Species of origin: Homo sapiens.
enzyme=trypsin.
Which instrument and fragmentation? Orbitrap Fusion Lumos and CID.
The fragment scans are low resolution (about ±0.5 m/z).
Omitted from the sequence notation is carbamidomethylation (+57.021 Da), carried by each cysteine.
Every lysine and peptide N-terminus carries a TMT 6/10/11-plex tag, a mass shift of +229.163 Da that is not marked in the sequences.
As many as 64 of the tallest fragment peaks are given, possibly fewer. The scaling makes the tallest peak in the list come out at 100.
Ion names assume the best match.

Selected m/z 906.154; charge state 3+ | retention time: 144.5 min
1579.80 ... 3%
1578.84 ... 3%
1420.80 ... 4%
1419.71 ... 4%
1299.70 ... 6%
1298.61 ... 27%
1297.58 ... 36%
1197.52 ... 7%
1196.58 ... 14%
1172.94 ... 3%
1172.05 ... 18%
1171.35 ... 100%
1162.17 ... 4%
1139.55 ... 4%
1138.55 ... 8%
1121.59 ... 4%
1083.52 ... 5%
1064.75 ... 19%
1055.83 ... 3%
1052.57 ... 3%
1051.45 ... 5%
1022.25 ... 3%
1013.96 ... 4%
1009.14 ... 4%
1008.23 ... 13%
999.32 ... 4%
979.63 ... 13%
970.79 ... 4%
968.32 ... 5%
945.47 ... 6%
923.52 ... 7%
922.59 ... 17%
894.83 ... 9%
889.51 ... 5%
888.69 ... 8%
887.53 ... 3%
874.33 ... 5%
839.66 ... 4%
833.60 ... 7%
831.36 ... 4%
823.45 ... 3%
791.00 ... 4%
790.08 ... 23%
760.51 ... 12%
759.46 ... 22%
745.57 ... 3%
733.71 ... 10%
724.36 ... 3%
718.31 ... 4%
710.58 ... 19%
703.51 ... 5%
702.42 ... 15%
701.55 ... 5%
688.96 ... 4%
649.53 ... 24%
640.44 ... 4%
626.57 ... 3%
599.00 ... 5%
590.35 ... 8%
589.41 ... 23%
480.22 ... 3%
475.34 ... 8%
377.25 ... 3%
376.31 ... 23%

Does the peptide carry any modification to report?
Negative.

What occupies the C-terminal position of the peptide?
That is lysine (K).

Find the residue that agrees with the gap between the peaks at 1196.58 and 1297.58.
The step is 101.00; threonine (T) has residue mass 101.05 and matches it.

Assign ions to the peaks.
y1 (376.31) | y2 (475.34) | y3 (589.41) | y4 (702.42) | y5 (759.46) | y6 (922.59) | y7 (1051.45) | y8 (1138.55) | y11 (1419.71) | y11++ (710.58) | b7 (1083.52) | b8 (1196.58) | b9 (1297.58) | b9++ (649.53) | b11++ (733.71) | b12 (1578.84) | b12++ (790.08) | b13++ (833.60) | b15++ (979.63) | b16++ (1008.23) | b17++ (1064.75) | b19++ (1171.35) | b10-H2O++ (688.96) | b11-H2O++ (724.36) | y1 isotope (377.25) | y3 isotope (590.35) | y4 isotope (703.51) | y5 isotope (760.51) | y6 isotope (923.52) | y7 isotope (1052.57) | y8 isotope (1139.55) | b8 isotope (1197.52) | b9 isotope (1298.61) | y11 isotope (1420.80) | b12 isotope (1579.80)

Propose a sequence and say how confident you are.
YTLTMEDLTPALSEYGINVK
Confidence in the match: very high, 99%

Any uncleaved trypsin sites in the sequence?
None were missed.